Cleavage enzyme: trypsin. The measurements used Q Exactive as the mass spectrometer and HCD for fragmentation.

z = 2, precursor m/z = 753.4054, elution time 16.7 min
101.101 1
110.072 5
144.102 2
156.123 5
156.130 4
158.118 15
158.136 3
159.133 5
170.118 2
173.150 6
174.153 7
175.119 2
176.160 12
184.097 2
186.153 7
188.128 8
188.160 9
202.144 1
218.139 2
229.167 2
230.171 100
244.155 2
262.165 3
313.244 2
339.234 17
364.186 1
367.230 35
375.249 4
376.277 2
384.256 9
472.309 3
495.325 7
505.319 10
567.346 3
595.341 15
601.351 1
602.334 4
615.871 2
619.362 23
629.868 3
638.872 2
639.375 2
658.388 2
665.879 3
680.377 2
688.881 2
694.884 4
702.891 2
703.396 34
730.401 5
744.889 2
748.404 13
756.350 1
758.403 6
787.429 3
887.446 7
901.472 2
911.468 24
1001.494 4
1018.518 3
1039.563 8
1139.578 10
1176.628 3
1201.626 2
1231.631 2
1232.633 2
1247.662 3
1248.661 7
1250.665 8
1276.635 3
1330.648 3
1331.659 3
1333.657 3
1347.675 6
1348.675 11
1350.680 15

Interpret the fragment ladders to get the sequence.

Precursor record: m/z 753.4054 | charge 2+ | neutral mass 1504.796 Da.

From the C-terminus, the y series, with water plus one proton (19.018) as its origin:
y2 505.319: +486.301 = a gap consistent with E + K(+229.16)
y3 619.362: +114.043 = N
y4 748.404: +129.042 = E
y5 911.468: +163.064 = Y
y 1139.578: +228.110 = a gap consistent with D + L/I, or E + V, or M + P
Remaining mass between the last y ion and MH+: 366.23 = H with the terminal +229.16

The b-ion series, read from the N-terminus, with a start of 1.007 (one proton):
b1 367.230: +366.223 = H with the terminal +229.16
b 595.341: +228.111 = a gap consistent with D + L/I, or E + V, or M + P
b 758.403: +163.062 = Y
b 887.446: +129.043 = E
b 1001.494: +114.048 = N
The last b ion falls 486.30 short of MH+ minus water, which corresponds to a gap consistent with E + K(+229.16)

That gives [TMT6plex]-H<gap 228.111>YEN<gap 486.301>; these steps do not settle the rest.

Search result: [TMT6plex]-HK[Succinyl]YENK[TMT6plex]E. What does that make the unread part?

- K[Succinyl]: calculated 228.111, observed 228.111
- K[TMT6plex]E: calculated 486.300, observed 486.301
Total: 1504.793 Da calculated, 1504.796 Da from the precursor.

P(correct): 90%
Peak assignments:
ion	m/z
y2	505.319
y3	619.362
y4	748.404
y5	911.468
y6	1139.578
b1	367.230
b2	595.341
b3	758.403
b4	887.446
b5	1001.494
y3-H2O	601.351
y3-NH3	602.334
a1	339.234
a2	567.346
precursor-NH3 2+	744.889
Imm-H	110.072
whole tag	230.171